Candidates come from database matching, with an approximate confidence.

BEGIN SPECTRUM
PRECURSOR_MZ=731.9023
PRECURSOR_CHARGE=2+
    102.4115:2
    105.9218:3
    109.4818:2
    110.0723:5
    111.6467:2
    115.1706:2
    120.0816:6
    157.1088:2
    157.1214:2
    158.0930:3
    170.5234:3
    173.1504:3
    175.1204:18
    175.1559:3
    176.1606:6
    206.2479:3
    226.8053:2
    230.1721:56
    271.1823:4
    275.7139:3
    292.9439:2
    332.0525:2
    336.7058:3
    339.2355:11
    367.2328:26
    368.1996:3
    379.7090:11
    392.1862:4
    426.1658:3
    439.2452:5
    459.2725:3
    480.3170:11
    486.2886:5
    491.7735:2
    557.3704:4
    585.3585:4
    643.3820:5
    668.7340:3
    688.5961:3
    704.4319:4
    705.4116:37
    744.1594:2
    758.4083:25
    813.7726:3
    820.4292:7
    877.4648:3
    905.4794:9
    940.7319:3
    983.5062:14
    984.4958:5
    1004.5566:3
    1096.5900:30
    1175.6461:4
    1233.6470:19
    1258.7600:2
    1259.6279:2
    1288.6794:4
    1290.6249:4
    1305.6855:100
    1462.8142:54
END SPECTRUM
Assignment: [+229.1629]-HLYDFVGNIR
Assignment confidence: 99%
Elemental formula: C65[13C]4H104N17[15N]O17
Monoisotopic mass: 1461.7931 Da
Backbone bonds with an ion: 7 of 9
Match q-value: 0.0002
Protein match: Phospholipid-transporting ATPase IA (Atp8a1, P70704)
Location: 227-236
Taxon: Mus musculus
Measured neutral mass: 1461.790 Da
Assigned peaks: 110.0723 -> H immonium; 120.0816 -> F immonium; 157.1088 -> y1-H2O; 158.0930 -> y1-NH3; 175.1204 -> y1; 230.1721 -> intact tag; 271.1823 -> y2-NH3; 339.2355 -> a1; 367.2328 -> b1; 392.1862 -> int. LYD; 459.2725 -> y4; 480.3170 -> b2; 643.3820 -> b3; 705.4116 -> y6; 758.4083 -> b4; 820.4292 -> y7; 905.4794 -> b5; 983.5062 -> y8; 1004.5566 -> b6; 1096.5900 -> y9; 1462.8142 -> p

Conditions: The specimen is from Mus musculus. Sample details: material: brain myelin; mixed conditions: wild type and FA2H knockout at 6, 13 and 17 months. Proteolysis was carried out with trypsin. Recorded on LTQ Orbitrap Velos. Charge deconvolution was applied to those fragments whose charge was readable.